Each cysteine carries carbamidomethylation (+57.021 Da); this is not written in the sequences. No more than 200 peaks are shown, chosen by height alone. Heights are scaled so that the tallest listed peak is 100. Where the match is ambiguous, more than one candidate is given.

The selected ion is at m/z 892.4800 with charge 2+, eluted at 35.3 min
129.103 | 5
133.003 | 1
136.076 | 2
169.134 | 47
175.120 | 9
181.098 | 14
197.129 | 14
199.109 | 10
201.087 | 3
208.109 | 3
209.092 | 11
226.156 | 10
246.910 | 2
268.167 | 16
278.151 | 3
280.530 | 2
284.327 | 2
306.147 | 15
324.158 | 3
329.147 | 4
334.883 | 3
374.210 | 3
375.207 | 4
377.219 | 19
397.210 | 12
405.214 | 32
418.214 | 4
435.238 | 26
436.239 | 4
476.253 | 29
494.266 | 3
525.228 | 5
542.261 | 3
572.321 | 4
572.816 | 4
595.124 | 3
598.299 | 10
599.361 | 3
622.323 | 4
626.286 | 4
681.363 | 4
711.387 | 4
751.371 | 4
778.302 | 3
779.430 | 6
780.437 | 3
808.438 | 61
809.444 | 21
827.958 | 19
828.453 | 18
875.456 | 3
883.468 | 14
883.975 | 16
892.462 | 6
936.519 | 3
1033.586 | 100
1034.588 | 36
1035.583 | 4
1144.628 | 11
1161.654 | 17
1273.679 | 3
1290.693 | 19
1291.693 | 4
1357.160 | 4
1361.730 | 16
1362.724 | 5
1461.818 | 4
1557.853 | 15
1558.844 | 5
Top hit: EPPVAEQPKPLYPYR
Match confidence: 99%
PTMs: none
Calculated mass: 1782.9305 Da
Share of listed intensity explained: 87%
Taxon: Homo sapiens
Neutral mass: 1782.945 Da
Order not shown by the fragments: P8-K9, P13-Y14
Peak annotations: 1033.586: y_8, 808.438: y_6, 169.134: internal PV-CO, 1034.588: y_8 13C, 405.214: b_4-H2O, 476.253: b_5-H2O, 435.238: y_3, 809.444: y_6 13C, 1290.693: y_10, 827.958: y_14++, 828.453: y_14++ 13C, 1161.654: y_9, 883.975: parent-NH3++, 1361.730: y_11, 268.167: internal PVA, 1557.853: y_13, 306.147: b_3-H2O, 197.129: internal PV, 883.468: parent-H2O++, 397.210: internal PVAE, 209.092: b_2-H2O, 1144.628: y_9-NH3, 598.299: y_4, 199.109: a_2, 226.156: internal PK, 175.120: y_1, 779.430: y_13++, 1558.844: y_13 13C, 1362.724: y_11 13C, 751.371: b_7, 711.387: y_5, 1291.693: y_10 13C, 1035.583: y_8 13C2, 418.214: y_3-NH3, 436.239: y_3 13C, 572.816: y_9-NH3++, 622.323: internal PPVAEQ, 681.363: y_11++, 329.147: internal AEQ, 599.361: internal PKPLY, 201.087: internal AE, 1273.679: y_10-NH3, 374.210: internal PLY, 494.266: b_5, 324.158: b_3, 136.076: imm. Y

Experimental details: The sample material stems from Homo sapiens. How were the ions fragmented? By HCD.